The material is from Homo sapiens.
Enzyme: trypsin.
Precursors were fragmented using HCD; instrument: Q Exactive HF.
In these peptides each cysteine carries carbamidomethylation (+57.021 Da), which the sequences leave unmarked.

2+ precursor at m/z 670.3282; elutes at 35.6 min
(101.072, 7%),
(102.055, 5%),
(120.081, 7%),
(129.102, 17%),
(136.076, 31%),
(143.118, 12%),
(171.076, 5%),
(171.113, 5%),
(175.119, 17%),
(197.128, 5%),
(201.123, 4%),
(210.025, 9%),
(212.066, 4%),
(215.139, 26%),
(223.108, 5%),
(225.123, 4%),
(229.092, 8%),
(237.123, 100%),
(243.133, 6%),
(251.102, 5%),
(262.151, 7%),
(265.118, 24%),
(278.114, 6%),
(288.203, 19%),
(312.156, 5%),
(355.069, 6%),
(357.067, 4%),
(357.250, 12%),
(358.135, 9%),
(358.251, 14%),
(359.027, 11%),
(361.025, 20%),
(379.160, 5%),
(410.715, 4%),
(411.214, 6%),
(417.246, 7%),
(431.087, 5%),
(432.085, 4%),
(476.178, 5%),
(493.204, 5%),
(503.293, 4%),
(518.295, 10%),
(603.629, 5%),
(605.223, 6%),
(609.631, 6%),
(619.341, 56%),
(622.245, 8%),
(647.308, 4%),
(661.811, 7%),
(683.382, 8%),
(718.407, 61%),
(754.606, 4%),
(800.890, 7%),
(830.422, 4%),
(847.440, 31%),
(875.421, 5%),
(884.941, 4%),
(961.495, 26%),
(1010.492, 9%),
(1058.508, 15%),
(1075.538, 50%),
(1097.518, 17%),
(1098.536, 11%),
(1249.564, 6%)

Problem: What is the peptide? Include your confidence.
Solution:
- EISYENTQISR, 99%

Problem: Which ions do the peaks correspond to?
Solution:
175.12: y1
262.15: y2
503.29: y4
1010.49: y8
1097.52: y9
243.13: b2
225.12: b2-H2O
312.16: b3-H2O
102.06: a1
215.14: a2
661.81: prec-NH3^2
101.07: Imm-Q
136.08: Imm-Y

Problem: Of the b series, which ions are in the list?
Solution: b2.

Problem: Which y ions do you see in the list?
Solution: y1, y2, y4, y8 and y9.